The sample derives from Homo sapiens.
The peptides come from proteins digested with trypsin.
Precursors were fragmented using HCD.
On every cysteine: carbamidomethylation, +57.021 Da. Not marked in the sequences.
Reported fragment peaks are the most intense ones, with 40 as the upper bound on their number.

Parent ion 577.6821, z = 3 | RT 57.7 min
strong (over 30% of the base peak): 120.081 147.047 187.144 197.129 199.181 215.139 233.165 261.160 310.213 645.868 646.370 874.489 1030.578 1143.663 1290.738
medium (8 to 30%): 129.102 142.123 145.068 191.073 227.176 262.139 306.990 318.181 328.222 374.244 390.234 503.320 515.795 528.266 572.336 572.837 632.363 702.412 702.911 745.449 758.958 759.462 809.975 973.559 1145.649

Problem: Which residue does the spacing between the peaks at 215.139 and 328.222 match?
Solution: The separation is 113.083, consistent with leucine or isoleucine (L/I) at residue mass 113.084.

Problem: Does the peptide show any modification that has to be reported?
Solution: No.

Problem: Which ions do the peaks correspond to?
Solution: Imm-F at 120.081, y1-H2O at 129.102, a2 at 187.144, b2-H2O at 197.129, internal LI-CO at 199.181, b2 at 215.139, internal LI at 227.176, internal IF-CO at 233.165, internal IF at 261.160, y2 at 262.139, b3-H2O at 310.213, internal FLG at 318.181, b3 at 328.222, internal LIF at 374.244, y3 at 390.234, y4 at 503.320, y9^2 at 515.795, y10^2 at 572.336, y10^2 M+1 at 572.837, y5 at 632.363, y11^2 at 645.868, y11^2 M+1 at 646.370, y12^2 at 702.412, y12^2 M+1 at 702.911, y6 at 745.449, y13^2 at 758.958, y13^2 M+1 at 759.462, y7 at 874.489, y8 at 973.559, y9 at 1030.578, y10 at 1143.663, y11 at 1290.738

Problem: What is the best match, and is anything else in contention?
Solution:
  ITLIFLGVELEIKDK (almost certain)

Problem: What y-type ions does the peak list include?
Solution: y2, y3, y4, y5, y6, y7, y8, y9, y10, y11, y12 and y13.

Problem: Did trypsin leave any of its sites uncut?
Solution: Missed after K13; count 1.

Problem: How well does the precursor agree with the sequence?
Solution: The calculated m/z comes out at 577.6816, for an error of +0.9 ppm.

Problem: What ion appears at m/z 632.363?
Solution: Peak m/z 632.363 -> y5: the last 5 residues (EIKDK), charge 1+.